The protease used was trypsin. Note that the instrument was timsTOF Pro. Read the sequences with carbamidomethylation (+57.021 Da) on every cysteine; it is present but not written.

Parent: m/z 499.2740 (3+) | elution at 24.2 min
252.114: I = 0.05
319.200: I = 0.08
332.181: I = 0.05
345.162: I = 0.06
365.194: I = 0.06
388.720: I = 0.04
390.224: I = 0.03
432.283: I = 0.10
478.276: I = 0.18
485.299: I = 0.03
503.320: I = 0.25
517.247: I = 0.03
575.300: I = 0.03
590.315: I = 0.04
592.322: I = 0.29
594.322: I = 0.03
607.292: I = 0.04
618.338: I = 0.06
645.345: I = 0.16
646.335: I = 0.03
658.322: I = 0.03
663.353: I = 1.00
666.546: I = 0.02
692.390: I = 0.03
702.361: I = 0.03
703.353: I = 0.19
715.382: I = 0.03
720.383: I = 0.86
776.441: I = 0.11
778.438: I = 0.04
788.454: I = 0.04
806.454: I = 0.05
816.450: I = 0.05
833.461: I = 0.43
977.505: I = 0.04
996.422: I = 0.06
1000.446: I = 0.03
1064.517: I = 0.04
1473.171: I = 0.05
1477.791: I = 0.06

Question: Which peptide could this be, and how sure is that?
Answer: NHLLNAGICALATK, 99%

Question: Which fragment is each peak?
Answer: 319.200 y3 | 432.283 y4 | 503.320 y5 | 776.441 y7 | 388.720 y7^2+ | 252.114 b2 | 365.194 b3 | 478.276 b4 | 592.322 b5 | 663.353 b6 | 332.181 b6^2+ | 720.383 b7 | 833.461 b8 | 1064.517 b10 | 485.299 y5-H2O | 575.300 b5-NH3 | 645.345 b6-H2O | 646.335 b6-NH3 | 702.361 b7-H2O | 703.353 b7-NH3 | 816.450 b8-NH3 | 692.390 a7 | 345.162 internal ICA

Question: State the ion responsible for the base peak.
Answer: The peak at m/z 663.353 is the ion b6, which here means the first 6 residues (NHLLNA), charge 1+.

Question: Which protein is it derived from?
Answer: Alpha-soluble NSF attachment protein (AM587_10001941, W2NE90), residues 198 to 211 (not unique: other genes encoding it, 1).

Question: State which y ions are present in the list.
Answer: y3, y4, y5 and y7.